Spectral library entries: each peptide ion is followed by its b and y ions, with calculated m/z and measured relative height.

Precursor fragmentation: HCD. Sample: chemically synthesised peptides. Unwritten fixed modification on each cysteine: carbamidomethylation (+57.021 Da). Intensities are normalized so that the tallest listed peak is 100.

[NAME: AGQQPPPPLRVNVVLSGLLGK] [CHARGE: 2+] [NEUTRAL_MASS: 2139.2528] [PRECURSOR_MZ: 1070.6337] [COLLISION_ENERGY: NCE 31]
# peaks
257.1244 ... 100 "b3"
204.1343 ... 86 "y2"
317.2183 ... 85 "y3"
385.1830 ... 58 "b4"
574.3559 ... 46 "y6"
878.5458 ... 46 "y17^2"
487.3239 ... 34 "y5"
482.2358 ... 31 "b5"
687.4399 ... 29 "y7"
147.1128 ... 22 "y1"
430.3024 ... 16 "y4"
1659.0316 ... 16 "y16"
129.0659 ... 15 "b2"
1453.8274 ... 11 "b14"
1566.9115 ... 11 "b15"
677.8831 ... 10 "b13^2"
1561.9789 ... 9 "y15"
830.0194 ... 9 "y16^2"
786.5084 ... 9 "y8"
579.2885 ... 8 "b6"
1824.0491 ... 7 "b18"
727.4174 ... 7 "b14^2"
781.4930 ... 7 "y15^2"
783.9594 ... 6 "b15^2"
855.9861 ... 6 "b17^2"
1653.9435 ... 5 "b16"
1255.6906 ... 4 "b12"
1141.6477 ... 4 "b11"
676.3413 ... 4 "b7"
912.5281 ... 3 "b18^2"
END

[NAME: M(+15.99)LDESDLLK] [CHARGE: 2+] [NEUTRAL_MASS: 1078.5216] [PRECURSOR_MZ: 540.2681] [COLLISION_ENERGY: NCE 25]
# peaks
819.4094 ... 100 "y7"
147.1128 ... 26 "y1"
261.1267 ... 24 "b2"
704.3825 ... 23 "y6"
932.4935 ... 16 "y8"
575.3399 ... 16 "y5"
260.1969 ... 11 "y2"
488.3079 ... 8 "y4"
376.1537 ... 7 "b3"
373.2809 ... 4 "y3"
END

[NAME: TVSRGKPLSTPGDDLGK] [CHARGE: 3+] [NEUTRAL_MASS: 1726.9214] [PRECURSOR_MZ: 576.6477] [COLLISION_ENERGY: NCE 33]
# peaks
701.3464 ... 100 "y7"
351.1768 ... 34 "y7^2"
629.3729 ... 32 "b6"
706.3624 ... 31 "b14^2"
317.2183 ... 29 "y3"
147.1128 ... 27 "y1"
204.1343 ... 26 "y2"
889.4261 ... 25 "y9"
201.1234 ... 22 "b2"
514.2984 ... 17 "b10^2"
604.2937 ... 16 "y6"
802.3941 ... 15 "y8"
764.4099 ... 13 "y15^2"
420.2585 ... 10 "b8^2"
432.2453 ... 10 "y4"
363.7165 ... 9 "b7^2"
648.8489 ... 8 "b13^2"
1027.5895 ... 7 "b10"
550.2852 ... 6 "y11^2"
839.5098 ... 6 "b8"
791.4152 ... 5 "b16^2"
726.4257 ... 4 "b7"
463.7745 ... 4 "b9^2"
401.7007 ... 3 "y8^2"
444.2565 ... 3 "b4"
159.1128 ... 3 "y3^2"
501.2780 ... 3 "b5"
288.1554 ... 2 "b3"
END

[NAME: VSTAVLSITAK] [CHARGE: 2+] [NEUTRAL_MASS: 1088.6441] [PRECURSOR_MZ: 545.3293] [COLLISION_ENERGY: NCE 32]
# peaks
632.3978 ... 100 "y6"
731.4662 ... 80 "y7"
519.3137 ... 55 "y5"
802.5033 ... 54 "y8"
903.5510 ... 49 "y9"
990.5830 ... 37 "y10"
187.1077 ... 32 "b2"
319.1976 ... 26 "y3"
359.1925 ... 20 "b4"
432.2816 ... 12 "y4"
147.1128 ... 12 "y1"
218.1499 ... 9 "y2"
366.2367 ... 5 "y7^2"
288.1554 ... 5 "b3"
458.2609 ... 4 "b5"
452.2791 ... 3 "y9^2"
401.7553 ... 1 "y8^2"
571.3450 ... 1 "b6"
316.7025 ... 1 "y6^2"
495.7951 ... 1 "y10^2"
658.3770 ... 1 "b7"
END

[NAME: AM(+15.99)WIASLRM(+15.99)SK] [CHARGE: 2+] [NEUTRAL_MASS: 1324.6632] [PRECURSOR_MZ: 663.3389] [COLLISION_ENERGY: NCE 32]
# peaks
808.4346 ... 100 "y7"
219.0798 ... 67 "b2"
405.1591 ... 53 "b3"
1107.5979 ... 44 "y9"
921.5186 ... 41 "y8"
554.3026 ... 40 "y9^2"
737.3975 ... 33 "y6"
147.1128 ... 13 "y1"
537.2814 ... 9 "y4"
650.3654 ... 9 "y5"
461.2629 ... 8 "y8^2"
518.2432 ... 7 "b4"
627.8203 ... 5 "y10^2"
234.1448 ... 3 "y2"
381.1802 ... 3 "y3"
404.7209 ... 2 "y7^2"
945.4975 ... 2 "b8"
END

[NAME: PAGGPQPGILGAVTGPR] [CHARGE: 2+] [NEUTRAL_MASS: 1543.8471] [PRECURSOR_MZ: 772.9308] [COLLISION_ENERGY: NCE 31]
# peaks
1037.6102 ... 100 "y11"
508.2514 ... 31 "b6"
226.1186 ... 26 "b3"
770.4519 ... 20 "y8"
283.1401 ... 19 "b4"
657.3679 ... 15 "y7"
940.5574 ... 10 "y10"
1262.7216 ... 9 "y13"
631.8644 ... 7 "y13^2"
519.3087 ... 7 "y11^2"
775.4097 ... 6 "b9"
430.2408 ... 5 "y4"
688.8859 ... 5 "y15^2"
169.0972 ... 5 "b2"
724.4044 ... 4 "y16^2"
1376.7645 ... 4 "y15"
1165.6688 ... 4 "y12"
529.3093 ... 4 "y5"
380.1928 ... 4 "b5"
175.1190 ... 4 "y1"
1319.7430 ... 4 "y14"
329.1932 ... 4 "y3"
888.4938 ... 3 "b10"
660.3751 ... 3 "y14^2"
883.5359 ... 3 "y9"
605.3042 ... 3 "b7"
662.3256 ... 3 "b8"
1447.8016 ... 2 "y16"
600.3464 ... 2 "y6"
272.1717 ... 2 "y2"
1115.6207 ... 1 "b13"
END

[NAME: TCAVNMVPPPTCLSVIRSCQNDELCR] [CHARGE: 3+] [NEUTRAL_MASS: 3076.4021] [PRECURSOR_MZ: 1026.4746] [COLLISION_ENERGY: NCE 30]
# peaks
1151.5405 ... 100 "y19^2"
1201.0747 ... 12 "y20^2"
333.1227 ... 9 "b3"
1323.6163 ... 9 "y22^2"
677.2745 ... 6 "b6"
776.3430 ... 5 "b7"
262.0856 ... 5 "b2"
577.2762 ... 5 "y4"
1266.5950 ... 4 "y21^2"
432.1911 ... 4 "b4"
1103.0140 ... 3 "y18^2"
1373.1506 ... 1 "y23^2"
546.2341 ... 1 "b5"
END

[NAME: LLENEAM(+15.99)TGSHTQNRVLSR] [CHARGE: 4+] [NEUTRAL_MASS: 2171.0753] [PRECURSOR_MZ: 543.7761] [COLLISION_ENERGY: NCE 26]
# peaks
649.3097 ... 100 "y17^3"
606.2955 ... 32 "y16^3"
227.1754 ... 30 "b2"
687.0043 ... 27 "y18^3"
525.2670 ... 18 "y14^3"
678.3605 ... 15 "y12^2"
787.3968 ... 14 "y14^2"
751.8782 ... 11 "y13^2"
627.8367 ... 9 "y11^2"
568.2812 ... 8 "y15^3"
851.9181 ... 5 "y15^2"
908.9396 ... 4 "y16^2"
501.5879 ... 4 "y13^3"
356.2180 ... 4 "b3"
555.8100 ... 3 "y9^2"
599.3260 ... 3 "y10^2"
452.5761 ... 2 "y12^3"
487.2805 ... 2 "y8^2"
670.3406 ... 1 "b6"
175.1190 ... 1 "y1"
418.8936 ... 1 "y11^3"
973.4609 ... 1 "y17^2"
470.2609 ... 1 "b4"
474.3035 ... 1 "y4"
END

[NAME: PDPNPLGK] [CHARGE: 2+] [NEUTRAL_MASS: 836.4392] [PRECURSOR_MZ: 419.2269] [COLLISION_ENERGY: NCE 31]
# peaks
625.3668 ... 100 "y6"
414.2711 ... 65 "y4"
213.0870 ... 48 "b2"
147.1128 ... 22 "y1"
740.3937 ... 22 "y7"
313.1870 ... 18 "y6^2"
204.1343 ... 16 "y2"
528.3140 ... 10 "y5"
424.1827 ... 7 "b4"
521.2354 ... 6 "b5"
317.2183 ... 3 "y3"
END

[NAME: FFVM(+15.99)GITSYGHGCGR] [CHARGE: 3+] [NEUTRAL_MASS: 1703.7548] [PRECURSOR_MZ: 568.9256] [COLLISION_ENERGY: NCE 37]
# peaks
994.4160 ... 100 "y9"
643.2729 ... 75 "y6"
893.3683 ... 60 "y8"
295.1441 ... 57 "b2"
449.1925 ... 50 "y4"
806.3362 ... 48 "y7"
586.2515 ... 38 "y5"
1164.5215 ... 38 "y11"
497.7116 ... 30 "y9^2"
582.7643 ... 24 "y11^2"
447.1878 ... 24 "y8^2"
293.6294 ... 16 "y5^2"
656.2820 ... 12 "y12^2"
175.1190 ... 11 "y1"
322.1401 ... 11 "y6^2"
392.1711 ... 10 "y3"
403.6718 ... 10 "y7^2"
1107.5000 ... 5 "y10"
554.2537 ... 4 "y10^2"
232.1404 ... 3 "y2"
END

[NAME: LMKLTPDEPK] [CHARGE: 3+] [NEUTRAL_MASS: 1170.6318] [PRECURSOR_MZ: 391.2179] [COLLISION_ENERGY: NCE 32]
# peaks
244.1656 ... 100 "y2"
585.2878 ... 60 "y5"
147.1128 ... 24 "y1"
799.4196 ... 23 "y7"
488.2351 ... 18 "y4"
686.3356 ... 17 "y6"
293.1476 ... 16 "y5^2"
373.2268 ... 13 "b3"
464.2609 ... 8 "y8^2"
486.3109 ... 7 "b4"
927.5146 ... 3 "y8"
245.1318 ... 3 "b2"
529.7812 ... 2 "y9^2"
294.1829 ... 2 "b5^2"
343.6714 ... 1 "y6^2"
END